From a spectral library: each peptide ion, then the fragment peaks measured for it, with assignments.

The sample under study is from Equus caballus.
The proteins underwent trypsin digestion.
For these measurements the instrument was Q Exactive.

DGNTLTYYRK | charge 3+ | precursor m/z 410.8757
101.071 7
110.024 8
110.071 30
120.081 100
127.050 28
129.102 46 y1-H2O
130.086 23 y1-NH3
136.076 86 imm(Y)
143.118 8
145.061 24 a2
147.113 30 y1
155.045 10 b2-H2O
169.133 7
171.076 9
172.071 13 int(GN)
173.056 15 b2
175.119 16
187.144 37
188.103 7
197.128 7
198.087 8
237.123 21
255.108 8
286.187 8 y2-NH3
300.192 7
303.214 7 y2
315.174 10 y4^2
333.175 10
338.182 20
365.697 14 y5^2
446.260 8
449.249 7 y3-NH3
466.277 39 y3
501.245 18
602.292 23
629.340 32 y4
646.294 8
675.330 7
730.387 51 y5
843.472 8 y6
Probability correct: 99%